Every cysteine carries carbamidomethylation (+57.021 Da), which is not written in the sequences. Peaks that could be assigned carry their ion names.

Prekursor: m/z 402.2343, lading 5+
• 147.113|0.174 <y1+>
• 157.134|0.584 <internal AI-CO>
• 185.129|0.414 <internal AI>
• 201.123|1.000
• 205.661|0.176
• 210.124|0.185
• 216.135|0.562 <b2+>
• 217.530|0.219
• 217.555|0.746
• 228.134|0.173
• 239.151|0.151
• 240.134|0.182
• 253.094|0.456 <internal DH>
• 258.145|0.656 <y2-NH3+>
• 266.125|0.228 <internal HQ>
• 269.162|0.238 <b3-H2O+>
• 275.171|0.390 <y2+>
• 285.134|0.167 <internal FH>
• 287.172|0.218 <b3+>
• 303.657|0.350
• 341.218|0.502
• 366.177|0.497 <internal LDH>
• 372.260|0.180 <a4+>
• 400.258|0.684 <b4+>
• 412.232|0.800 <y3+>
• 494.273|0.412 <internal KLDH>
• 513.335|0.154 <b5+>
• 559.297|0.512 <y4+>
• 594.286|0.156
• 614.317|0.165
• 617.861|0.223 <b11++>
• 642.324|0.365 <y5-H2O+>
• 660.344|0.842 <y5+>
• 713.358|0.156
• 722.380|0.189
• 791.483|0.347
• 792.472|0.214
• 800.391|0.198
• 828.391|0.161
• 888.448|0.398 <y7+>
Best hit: SKAIIKLDHIDITFHQK [firm, 99%]
Mods: none; Formula: C92H151N25O25; Calculated mass: 2006.1313 Da; Matched intensity: 63%; Bonds covered: 11 of 16; From protein: Methionine import ATP-binding protein MetN (metN, Q93DA2); Neutral mass: 2006.135 Da; Residues whose order the peaks leave open: S1-K2, K6-I10

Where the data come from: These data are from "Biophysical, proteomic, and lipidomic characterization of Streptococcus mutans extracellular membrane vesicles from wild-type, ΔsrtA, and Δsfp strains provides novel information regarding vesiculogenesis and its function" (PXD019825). The sample was taken from Streptococcus mutans serotype C. Sample details: material: cytoplasmic membrane; medium: Terleckyj defined medium; genotype: wild type. The digest was prepared with trypsin. Mass spectrometer: Q Exactive HF.